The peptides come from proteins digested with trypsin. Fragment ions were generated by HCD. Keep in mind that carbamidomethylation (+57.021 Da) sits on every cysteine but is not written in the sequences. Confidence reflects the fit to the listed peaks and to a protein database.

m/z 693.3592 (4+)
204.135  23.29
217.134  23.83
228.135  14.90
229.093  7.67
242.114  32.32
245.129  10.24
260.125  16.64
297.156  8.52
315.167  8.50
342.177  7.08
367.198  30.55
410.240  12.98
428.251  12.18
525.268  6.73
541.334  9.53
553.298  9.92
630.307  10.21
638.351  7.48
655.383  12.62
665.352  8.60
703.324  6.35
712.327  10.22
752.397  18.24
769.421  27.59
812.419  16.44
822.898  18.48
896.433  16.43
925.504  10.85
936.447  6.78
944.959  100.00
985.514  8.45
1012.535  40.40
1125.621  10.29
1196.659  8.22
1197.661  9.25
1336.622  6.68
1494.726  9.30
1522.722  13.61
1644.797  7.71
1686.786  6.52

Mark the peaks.
ion	m/z
y2	204.135
int(PF-CO)	217.134
b2	228.135
int(NN)	229.093
int(PF)	245.129
b3-H2O	297.156
b3	315.167
int(LNN)	342.177
y3	367.198
b4-H2O	410.240
b4	428.251
b5	541.334
y5	553.298
y16 3+	630.307
b6-NH3	638.351
b6	655.383
b7-NH3	752.397
b7	769.421
y14 2+	822.898
y15 2+	896.433
y16-NH3 2+	936.447
y16 2+	944.959
y8	985.514
y14	1644.797

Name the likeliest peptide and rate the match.
VQSLLNNIPFSSQEIDRFESVYGK
Assignment confidence: 0.99
Likely interfering peptide: STAISLFFELEK, charge 2, m/z 692.87; its peaks: b3 260.125, y5 665.352, y6 812.419, y7 925.504, y8 1012.535, y9 1125.621, y10 1196.659